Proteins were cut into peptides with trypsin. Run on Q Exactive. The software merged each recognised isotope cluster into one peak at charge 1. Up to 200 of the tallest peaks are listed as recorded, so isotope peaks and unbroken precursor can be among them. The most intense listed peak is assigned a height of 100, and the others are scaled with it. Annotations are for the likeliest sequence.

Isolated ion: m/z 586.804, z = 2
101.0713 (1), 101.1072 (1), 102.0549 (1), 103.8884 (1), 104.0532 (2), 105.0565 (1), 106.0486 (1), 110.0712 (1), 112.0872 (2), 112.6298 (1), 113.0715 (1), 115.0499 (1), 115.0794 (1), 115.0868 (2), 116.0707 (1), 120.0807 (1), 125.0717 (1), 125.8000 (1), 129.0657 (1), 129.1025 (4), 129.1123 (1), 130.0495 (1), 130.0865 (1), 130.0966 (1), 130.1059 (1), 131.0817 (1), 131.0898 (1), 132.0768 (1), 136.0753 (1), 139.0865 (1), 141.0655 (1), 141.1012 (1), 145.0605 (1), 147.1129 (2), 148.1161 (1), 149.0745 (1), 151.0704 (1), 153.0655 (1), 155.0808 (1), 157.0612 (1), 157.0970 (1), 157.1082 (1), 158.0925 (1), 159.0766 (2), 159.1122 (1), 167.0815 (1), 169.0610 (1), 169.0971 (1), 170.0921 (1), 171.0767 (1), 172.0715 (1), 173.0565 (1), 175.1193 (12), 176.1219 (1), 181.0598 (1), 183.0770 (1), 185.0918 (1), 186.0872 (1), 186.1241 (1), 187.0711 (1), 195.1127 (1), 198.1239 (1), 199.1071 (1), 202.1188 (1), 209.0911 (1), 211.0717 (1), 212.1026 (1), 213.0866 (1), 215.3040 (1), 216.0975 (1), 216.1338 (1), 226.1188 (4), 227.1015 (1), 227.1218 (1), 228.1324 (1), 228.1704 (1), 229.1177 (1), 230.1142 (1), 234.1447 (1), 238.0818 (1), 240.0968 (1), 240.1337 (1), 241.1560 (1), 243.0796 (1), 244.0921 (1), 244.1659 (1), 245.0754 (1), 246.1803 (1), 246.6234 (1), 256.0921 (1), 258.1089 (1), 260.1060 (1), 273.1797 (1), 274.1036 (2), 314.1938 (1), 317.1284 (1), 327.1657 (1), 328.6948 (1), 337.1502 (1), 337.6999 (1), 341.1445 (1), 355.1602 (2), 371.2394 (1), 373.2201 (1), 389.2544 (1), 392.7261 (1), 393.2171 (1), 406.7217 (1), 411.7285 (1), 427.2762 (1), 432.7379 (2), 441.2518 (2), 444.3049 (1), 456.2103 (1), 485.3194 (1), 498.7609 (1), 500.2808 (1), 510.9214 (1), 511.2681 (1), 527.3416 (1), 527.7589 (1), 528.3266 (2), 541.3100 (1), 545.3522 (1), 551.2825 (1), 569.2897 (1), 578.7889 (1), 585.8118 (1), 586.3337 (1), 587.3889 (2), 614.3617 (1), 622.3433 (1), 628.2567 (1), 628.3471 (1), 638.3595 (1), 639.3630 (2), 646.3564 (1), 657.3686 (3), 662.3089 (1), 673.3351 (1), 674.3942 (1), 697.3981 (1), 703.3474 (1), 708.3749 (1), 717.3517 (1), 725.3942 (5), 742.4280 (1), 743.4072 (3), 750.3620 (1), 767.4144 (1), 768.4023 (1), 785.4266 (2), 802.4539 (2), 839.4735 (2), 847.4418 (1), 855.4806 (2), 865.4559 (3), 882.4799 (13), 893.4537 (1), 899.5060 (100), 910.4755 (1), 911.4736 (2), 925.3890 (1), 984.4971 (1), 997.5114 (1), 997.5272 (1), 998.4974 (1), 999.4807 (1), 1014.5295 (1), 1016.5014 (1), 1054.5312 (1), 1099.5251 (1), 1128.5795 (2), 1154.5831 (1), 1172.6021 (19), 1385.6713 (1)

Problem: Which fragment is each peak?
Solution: 175.1193 is y1; 444.3049 is y3; 545.3522 is y4; 674.3942 is y5; 337.6999 is y5++; 802.4539 is y6; 899.5060 is y7; 1014.5295 is y8; 159.0766 is b2; 274.1036 is b3; 628.2567 is b6; 998.4974 is b9; 157.1082 is y1-H2O; 158.0925 is y1-NH3; 314.1938 is y2-NH3; 427.2762 is y3-NH3; 527.3416 is y4-H2O; 528.3266 is y4-NH3; 657.3686 is y5-NH3; 328.6948 is y5-H2O++; 785.4266 is y6-NH3; 392.7261 is y6-H2O++; 393.2171 is y6-NH3++; 882.4799 is y7-NH3; 441.2518 is y7-H2O++; 997.5114 is y8-NH3; 498.7609 is y8-H2O++; 1054.5312 is y9-NH3; 141.0655 is b2-H2O; 256.0921 is b3-H2O; 131.0817 is a2; 1172.6021 is parent; 145.0605 is int(GD-CO); 173.0565 is int(GD); 185.0918 is int(DP-CO); 198.1239 is int(PQ-CO); 213.0866 is int(DP); 226.1188 is int(PQ); 230.1142 is int(QE-CO); 240.0968 is int(QE-H2O); 258.1089 is int(QE); 337.1502 is int(PQE-H2O); 341.1445 is int(DPQ); 355.1602 is int(PQE); 371.2394 is int(TLR); 456.2103 is int(PQET); 500.2808 is int(ETLR); 569.2897 is int(PQETL); 725.3942 is int(PQETLR); 101.0713 is Q immonium; 102.0549 is E immonium; 112.0872 is R-NH3 immonium; 129.1123 is R immonium; 176.1219 is y1 M+1; 227.1218 is int(PQ) M+1

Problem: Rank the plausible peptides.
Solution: TGDPQETLRR (confidence 99%)

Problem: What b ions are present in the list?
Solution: b2, b3, b6 and b9.